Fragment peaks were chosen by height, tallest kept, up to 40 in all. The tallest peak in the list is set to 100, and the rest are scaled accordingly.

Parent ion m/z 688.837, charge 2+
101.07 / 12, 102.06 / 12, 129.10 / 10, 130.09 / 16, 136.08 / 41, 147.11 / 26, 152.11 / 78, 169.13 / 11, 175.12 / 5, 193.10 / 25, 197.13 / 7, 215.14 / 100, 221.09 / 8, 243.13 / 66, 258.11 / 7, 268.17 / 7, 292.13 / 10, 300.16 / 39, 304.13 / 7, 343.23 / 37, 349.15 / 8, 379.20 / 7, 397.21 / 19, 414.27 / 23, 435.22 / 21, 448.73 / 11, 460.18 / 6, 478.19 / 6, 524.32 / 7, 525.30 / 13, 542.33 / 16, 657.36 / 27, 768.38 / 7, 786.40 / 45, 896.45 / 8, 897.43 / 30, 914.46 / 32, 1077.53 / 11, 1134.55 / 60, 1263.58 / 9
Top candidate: LEGYQEDQAK[Crotonyl]K, very high, 99%
Modified residues: crotonylation on K10
Formula: C60H93N15O22
Monoisotopic mass: 1375.6620 Da
Explained intensity: 82%
Cleavages seen: 10 of 10
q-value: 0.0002
From protein: Protein YdgA (ydgA, P77804)
Protein's organism: Escherichia coli
Precursor neutral mass: 1375.659 Da
Residues whose order the peaks leave open: none
Labelled peaks: 147.11 -> y_1 +K, 343.23 -> y_2 +K[Crotonyl], 414.27 -> y_3 +A, 542.33 -> y_4 +Q, 657.36 -> y_5 +D, 786.40 -> y_6 +E, 914.46 -> y_7 +Q, 1077.53 -> y_8 +Y, 1134.55 -> y_9 +G, 1263.58 -> y_10 +E, 243.13 -> b_2 +LE, 300.16 -> b_3 +G, 129.10 -> y_1-H2O, 130.09 -> y_1-NH3, 524.32 -> y_4-H2O, 525.30 -> y_4-NH3, 768.38 -> y_6-H2O, 896.45 -> y_7-H2O, 897.43 -> y_7-NH3, 448.73 -> y_7-H2O++, 215.14 -> a_2, 193.10 -> internal-GY-CO, 221.09 -> internal-GY, 258.11 -> internal-QE, 268.17 -> internal-AK[Crotonyl], 292.13 -> internal-YQ, 349.15 -> internal-GYQ, 478.19 -> internal-EGYQ, 101.07 -> immonium Q, 102.06 -> immonium E, 136.08 -> immonium Y

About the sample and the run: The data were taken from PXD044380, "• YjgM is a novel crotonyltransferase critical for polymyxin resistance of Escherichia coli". Species of origin: Escherichia coli. Conditions of this sample: material: whole-cell protein; genotype: wild type; extract: crotonyl-lysine peptide enrichment. The proteins underwent trypsin digestion. Run on Q Exactive, fragmented with HCD.